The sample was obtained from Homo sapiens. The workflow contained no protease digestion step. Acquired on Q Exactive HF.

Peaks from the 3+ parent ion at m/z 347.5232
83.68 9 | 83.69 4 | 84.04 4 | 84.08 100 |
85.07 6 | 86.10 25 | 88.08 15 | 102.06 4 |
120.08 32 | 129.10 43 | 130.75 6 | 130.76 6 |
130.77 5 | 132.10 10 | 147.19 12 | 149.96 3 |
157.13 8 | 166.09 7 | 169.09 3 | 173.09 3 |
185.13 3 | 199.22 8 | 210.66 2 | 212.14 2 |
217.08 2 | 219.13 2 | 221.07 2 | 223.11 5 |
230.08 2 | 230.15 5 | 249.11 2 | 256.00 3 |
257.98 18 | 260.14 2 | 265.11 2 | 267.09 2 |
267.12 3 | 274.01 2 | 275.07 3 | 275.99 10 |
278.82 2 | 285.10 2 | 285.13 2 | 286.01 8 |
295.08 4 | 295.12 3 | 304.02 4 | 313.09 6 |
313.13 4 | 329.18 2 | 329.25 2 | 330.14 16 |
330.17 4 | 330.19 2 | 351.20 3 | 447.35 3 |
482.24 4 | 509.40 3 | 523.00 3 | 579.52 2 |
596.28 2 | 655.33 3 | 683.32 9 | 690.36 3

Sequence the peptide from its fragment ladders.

The uncharged mass of the precursor at m/z 347.5232 (3+) is 1039.548 Da.

y series, C-terminal end first, starting from the mass of water plus a proton (19.018):
y1 166.09: +147.07 = F
y2 223.11: +57.02 = G
y3 351.20: +128.09 = K
y4 482.24: +131.04 = M
y5 596.28: +114.04 = N
y6 683.32: +87.04 = S
Delta (MH+ - last y): 357.24 = an unread stretch

Stepping through the b ions from the N-terminus, beginning from a proton (1.007):
b2 230.15: +229.14 = a gap consistent with K + T
b? 690.36: +460.21 = an unread stretch
The whole peptide (MH+ - H2O) lies 332.18 above the last b ion, matching an unread stretch

Given the precursor mass, the b ion at 230.15 and the y ion at 683.32 break bonds that are 128.09 apart: K

The steps fix [gap 229.14]KSNMKGF, where a mass stands for residues that they leave open.

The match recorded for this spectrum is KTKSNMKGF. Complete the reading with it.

The gap of 229.14 is KT, calculated 229.143.
Whole peptide: calculated 1039.548 Da, measured 1039.548.

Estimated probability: 99%
Ion assignments: K-NH3 immonium (84.08) | F immonium (120.08) | y6 (683.32) | y1 (166.09) | b2 (230.15) | y2 (223.11) | y4 (482.24) | b6 (690.36) | y3 (351.20) | y5 (596.28) | b2-H2O (212.14)